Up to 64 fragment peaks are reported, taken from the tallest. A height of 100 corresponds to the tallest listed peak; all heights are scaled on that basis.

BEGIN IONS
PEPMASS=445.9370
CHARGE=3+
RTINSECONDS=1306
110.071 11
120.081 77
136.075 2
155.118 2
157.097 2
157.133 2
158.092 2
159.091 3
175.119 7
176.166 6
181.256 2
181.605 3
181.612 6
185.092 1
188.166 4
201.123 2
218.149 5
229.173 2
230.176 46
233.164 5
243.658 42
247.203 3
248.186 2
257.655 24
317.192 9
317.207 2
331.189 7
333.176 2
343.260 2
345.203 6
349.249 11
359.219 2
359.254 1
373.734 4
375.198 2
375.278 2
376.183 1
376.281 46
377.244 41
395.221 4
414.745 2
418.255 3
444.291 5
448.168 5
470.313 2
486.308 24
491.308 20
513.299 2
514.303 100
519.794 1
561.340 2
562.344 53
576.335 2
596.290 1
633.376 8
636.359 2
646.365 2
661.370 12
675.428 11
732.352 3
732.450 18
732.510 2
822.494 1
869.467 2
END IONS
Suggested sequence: (tmt)-FHFIADK(tmt)
P(correct): 0.98
Modified residues: a TMT 6/10/11-plex tag on the N-terminus and a TMT 6/10/11-plex tag on K7
Calculated mass: 1334.7753 Da
Error: +10.4 ppm
Share of listed intensity explained: 65%
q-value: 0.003
Source protein: Zinc chaperone YjiA (yjiA, P24203)
Location: 214-220
Organism: Escherichia coli
Measured neutral mass: 1334.789 Da
Order not shown by the fragments: none
Fragment assignments: 376.281 y1 | 491.308 y2 | 562.344 y3 | 675.428 y4 | 822.494 y5 | 377.244 b1 | 514.303 b2 | 257.655 b2^2+ | 661.370 b3 | 331.189 b3^2+ | 359.254 y1-17 | 349.249 a1 | 486.308 a2 | 633.376 a3 | 110.071 imm(H) | 120.081 imm(F)

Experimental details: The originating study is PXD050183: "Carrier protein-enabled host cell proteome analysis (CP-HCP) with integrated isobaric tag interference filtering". The sample is from Escherichia coli. The digest was prepared with trypsin. The instrument in this experiment was Orbitrap Fusion; ions were fragmented by HCD.